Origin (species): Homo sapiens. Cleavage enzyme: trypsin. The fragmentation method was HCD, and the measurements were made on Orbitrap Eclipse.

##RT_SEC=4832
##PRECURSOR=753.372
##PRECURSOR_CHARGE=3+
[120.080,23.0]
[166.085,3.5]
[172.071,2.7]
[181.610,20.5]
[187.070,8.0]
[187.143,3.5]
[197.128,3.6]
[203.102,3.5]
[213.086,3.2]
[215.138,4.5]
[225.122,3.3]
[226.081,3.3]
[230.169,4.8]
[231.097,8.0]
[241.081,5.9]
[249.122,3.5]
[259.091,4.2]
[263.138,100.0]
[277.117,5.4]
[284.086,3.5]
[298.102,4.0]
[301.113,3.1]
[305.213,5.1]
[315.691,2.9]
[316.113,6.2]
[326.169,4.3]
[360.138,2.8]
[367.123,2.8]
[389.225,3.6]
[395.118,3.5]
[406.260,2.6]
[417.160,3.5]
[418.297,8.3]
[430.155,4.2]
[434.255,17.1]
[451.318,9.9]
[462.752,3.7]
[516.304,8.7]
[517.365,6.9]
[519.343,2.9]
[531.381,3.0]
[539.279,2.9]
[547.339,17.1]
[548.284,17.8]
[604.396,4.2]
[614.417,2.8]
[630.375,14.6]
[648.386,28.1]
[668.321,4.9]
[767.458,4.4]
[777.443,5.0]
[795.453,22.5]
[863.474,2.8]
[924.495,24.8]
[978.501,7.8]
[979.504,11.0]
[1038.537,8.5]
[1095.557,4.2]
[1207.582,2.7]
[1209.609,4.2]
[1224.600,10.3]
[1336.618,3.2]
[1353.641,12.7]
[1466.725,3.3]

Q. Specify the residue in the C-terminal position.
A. F, that is, phenylalanine.

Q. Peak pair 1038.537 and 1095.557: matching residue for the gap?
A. The match is glycine (G): gap 57.020, residue mass 57.021.

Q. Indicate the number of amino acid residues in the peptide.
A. It contains 17 residues.

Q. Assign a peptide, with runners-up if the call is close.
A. [+304.2071]-EITFENGEELTEEGLPF [confident]

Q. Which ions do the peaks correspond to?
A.
120.080: imm. F
166.085: y1
172.071: NG internal
187.070: GE internal
187.143: IT-CO internal
197.128: IT-H2O internal
203.102: TE-CO internal
213.086: TE-H2O internal
215.138: IT internal
231.097: TE internal
241.081: EE-H2O internal
249.122: TF internal
259.091: EE internal
263.138: y2
277.117: FE internal
298.102: GEE-H2O internal
301.113: ENG internal
305.213: tag ion
316.113: GEE internal
360.138: TEE internal
406.260: a1
417.160: TEEG internal
430.155: ENGE internal
434.255: b1
519.343: a2
547.339: b2
630.375: b3-H2O
648.386: b3
767.458: a4
777.443: b4-H2O
795.453: b4
924.495: b5
1038.537: b6
1095.557: b7
1207.582: b8-NH3
1224.600: b8
1336.618: b9-NH3
1353.641: b9
1466.725: b10

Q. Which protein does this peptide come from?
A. Endoplasmic reticulum resident protein 44 (ERP44, Q9BS26), residues 247 to 263.

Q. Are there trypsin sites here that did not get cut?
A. None.

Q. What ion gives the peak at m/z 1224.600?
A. The peak at m/z 1224.600 comes from b8, that is, the first 8 residues (EITFENGE), charge 1+.

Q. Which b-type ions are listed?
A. b1, b2, b3, b4, b5, b6, b7, b8, b9 and b10.